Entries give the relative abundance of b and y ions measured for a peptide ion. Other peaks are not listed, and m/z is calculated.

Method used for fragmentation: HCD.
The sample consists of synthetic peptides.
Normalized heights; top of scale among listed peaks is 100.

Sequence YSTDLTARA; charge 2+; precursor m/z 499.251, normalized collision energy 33
246.156 6 y2
251.103 36 b2
317.193 18 y3
374.203 3 y7^2+
418.241 64 y4
467.177 5 b4
531.325 73 y5
646.352 57 y6
747.400 100 y7
834.432 74 y8

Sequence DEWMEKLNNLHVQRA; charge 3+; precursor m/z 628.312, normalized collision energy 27
245.077 32 b2
246.156 4 y2
305.675 26 y5^2+
362.217 6 y6^2+
374.215 17 y3
419.238 9 y7^2+
431.156 33 b3
473.283 38 y4
476.260 9 y8^2+
532.802 26 y9^2+
562.197 5 b4
580.756 6 b9^2+
596.849 42 y10^2+
610.342 65 y5
661.370 68 y11^2+
691.239 4 b5
705.827 12 b11^2+
723.426 5 y6
726.891 100 y12^2+
755.361 4 b12^2+
819.930 63 y13^2+
951.512 8 y8
1046.461 5 b8
1064.596 6 y9
1160.504 6 b9

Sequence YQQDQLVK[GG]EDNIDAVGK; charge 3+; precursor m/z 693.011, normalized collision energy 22
147.113 3 y1
204.134 37 y2
292.129 69 b2
303.203 9 y3
374.240 9 y4
420.188 9 b3
489.267 15 y5
535.215 8 b4
559.285 8 b8^2+
601.804 80 y10^2+
623.807 6 b9^2+
651.338 41 y11^2+
663.273 13 b5
681.320 21 b10^2+
707.880 13 y12^2+
716.394 16 y7
738.342 3 b11^2+
771.910 8 y13^2+
776.357 24 b6
794.884 3 b12^2+
829.423 24 y14^2+
831.421 28 y8
875.426 31 b7
887.916 3 b14^2+
893.453 100 y15^2+
937.450 5 b15^2+
957.482 5 y16^2+
960.463 43 y9
1202.601 23 y10
1301.670 5 y11

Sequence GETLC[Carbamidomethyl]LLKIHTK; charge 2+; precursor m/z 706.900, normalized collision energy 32
147.113 43 y1
187.071 62 b2
248.160 68 y2
288.119 100 b3
385.219 62 y3
401.203 13 b4
426.787 2 y7^2+
498.303 47 y4
506.802 29 y8^2+
561.234 11 b5
563.344 23 y9^2+
583.324 16 b10^2+
613.868 37 y10^2+
626.398 54 y5
633.847 18 b11^2+
674.318 17 b6
678.389 6 y11^2+
739.482 51 y6
787.402 10 b7
852.567 45 y7
1012.597 78 y8
1028.581 23 b9
1125.681 16 y9
1165.640 14 b10
1226.729 8 y10
1266.688 5 b11

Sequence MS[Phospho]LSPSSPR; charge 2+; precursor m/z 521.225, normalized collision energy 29
175.119 2 y1
272.148 17 y5^2+
299.046 7 b2
315.664 5 y6^2+
359.204 3 y3
412.130 1 b3
446.236 7 y4
499.162 1 b4
543.289 100 y5
630.321 59 y6
743.405 15 y7
910.403 6 y8

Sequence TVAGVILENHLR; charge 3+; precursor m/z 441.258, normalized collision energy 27
175.119 11 y1
201.123 60 b2
272.160 4 b3
288.203 10 y2
329.182 2 b4
334.677 3 y5^2+
391.219 26 y6^2+
425.262 9 y3
447.761 55 y7^2+
497.296 16 y8^2+
525.806 31 y9^2+
539.305 27 y4
561.325 100 y10^2+
610.859 3 y11^2+
668.347 64 y5
781.432 88 y6
894.516 36 y7
993.584 2 y8
1050.605 2 y9

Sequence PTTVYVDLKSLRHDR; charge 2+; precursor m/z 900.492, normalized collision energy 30
175.119 100 y1
512.804 60 y8^2+
776.383 40 b7
1024.601 40 y8
1625.865 60 b14

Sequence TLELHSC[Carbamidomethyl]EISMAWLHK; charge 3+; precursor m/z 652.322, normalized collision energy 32
147.113 54 y1
215.139 78 b2
284.172 79 y2
327.690 6 y5^2+
344.182 17 b3
397.256 26 y3
436.726 13 y7^2+
485.719 11 b8^2+
542.261 6 b9^2+
583.335 30 y4
585.777 10 b10^2+
594.325 10 b5
654.372 49 y5
681.357 7 b6
749.850 36 y12^2+
785.413 40 y6
806.392 9 y13^2+
841.387 12 b7
870.913 35 y14^2+
872.445 100 y7
927.456 14 y15^2+
970.430 68 b8
985.529 13 y8
1083.514 13 b9
1114.571 5 y9
1170.546 12 b10
1361.634 13 y11

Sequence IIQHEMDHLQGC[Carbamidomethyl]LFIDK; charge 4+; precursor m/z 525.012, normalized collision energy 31
147.113 41 y1
188.116 2 y3^2+
227.175 16 b2
246.650 1 b4^2+
261.650 11 y4^2+
262.140 100 y2
311.171 1 b5^2+
318.192 2 y5^2+
355.234 6 b3
375.224 65 y3
398.207 1 y6^2+
415.873 2 b10^3+
434.880 4 b11^3+
490.747 1 y8^2+
492.293 3 b4
502.735 25 b8^2+
522.292 77 y4
547.289 2 y9^2+
559.277 10 b9^2+
581.604 28 y14^3+
615.819 6 y10^2+
621.336 3 b5
623.306 27 b10^2+
635.376 21 y5
650.978 5 b16^3+
651.817 38 b11^2+
661.985 37 y16^3+
673.332 4 y11^2+
731.832 46 b12^2+
738.852 6 y12^2+
752.376 2 b6
788.374 6 b13^2+
795.407 6 y6
803.374 13 y13^2+
852.428 25 y7
867.403 6 b7
871.903 28 y14^2+
980.487 12 y8
1004.462 7 b8
1093.571 4 y9
1117.546 5 b9

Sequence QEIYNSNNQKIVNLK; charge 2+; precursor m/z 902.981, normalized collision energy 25
147.113 25 y1
260.197 39 y2
371.193 72 b3
374.240 100 y3
473.308 82 y4
534.256 17 b4
586.392 42 y5
636.357 18 y11^2+
666.831 19 b11^2+
714.487 23 y6
717.889 40 y12^2+
735.331 17 b6
773.386 43 b13^2+
829.928 48 b14^2+
1070.632 27 y9
1091.475 20 b9
1157.664 49 y10
1271.707 65 y11
1332.654 33 b11
1431.723 43 b12
1434.770 26 y12